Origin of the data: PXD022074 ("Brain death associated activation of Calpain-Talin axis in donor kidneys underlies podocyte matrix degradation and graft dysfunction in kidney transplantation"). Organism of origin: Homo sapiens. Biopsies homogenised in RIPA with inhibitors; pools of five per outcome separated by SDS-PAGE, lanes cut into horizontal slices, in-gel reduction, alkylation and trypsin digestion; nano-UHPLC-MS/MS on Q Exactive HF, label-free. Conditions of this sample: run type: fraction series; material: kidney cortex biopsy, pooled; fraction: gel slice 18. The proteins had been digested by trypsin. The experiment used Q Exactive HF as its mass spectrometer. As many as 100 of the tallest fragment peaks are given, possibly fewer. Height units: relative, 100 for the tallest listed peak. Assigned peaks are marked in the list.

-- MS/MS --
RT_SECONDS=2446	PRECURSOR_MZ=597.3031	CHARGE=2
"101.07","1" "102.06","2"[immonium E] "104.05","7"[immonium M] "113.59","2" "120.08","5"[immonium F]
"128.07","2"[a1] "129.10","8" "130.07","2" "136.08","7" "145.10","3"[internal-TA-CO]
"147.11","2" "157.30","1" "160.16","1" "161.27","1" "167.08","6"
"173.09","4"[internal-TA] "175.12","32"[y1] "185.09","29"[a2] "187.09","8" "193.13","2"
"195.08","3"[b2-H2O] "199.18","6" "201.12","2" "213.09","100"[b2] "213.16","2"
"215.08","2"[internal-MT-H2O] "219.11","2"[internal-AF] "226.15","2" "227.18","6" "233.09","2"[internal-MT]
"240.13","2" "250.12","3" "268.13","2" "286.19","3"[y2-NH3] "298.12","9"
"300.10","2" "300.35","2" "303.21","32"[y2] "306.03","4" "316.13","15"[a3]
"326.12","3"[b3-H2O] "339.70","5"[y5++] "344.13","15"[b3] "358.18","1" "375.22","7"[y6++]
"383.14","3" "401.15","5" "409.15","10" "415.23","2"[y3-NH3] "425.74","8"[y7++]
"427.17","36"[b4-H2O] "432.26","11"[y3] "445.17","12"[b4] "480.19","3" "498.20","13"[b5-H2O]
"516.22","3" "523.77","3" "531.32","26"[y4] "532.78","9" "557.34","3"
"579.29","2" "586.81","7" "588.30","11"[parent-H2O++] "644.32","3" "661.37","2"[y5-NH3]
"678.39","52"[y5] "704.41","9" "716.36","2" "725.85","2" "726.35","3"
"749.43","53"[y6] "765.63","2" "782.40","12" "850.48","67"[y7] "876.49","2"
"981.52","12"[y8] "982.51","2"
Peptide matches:
  [Delta:H(2)C(2)]-EGMTAFVEKR | 0.80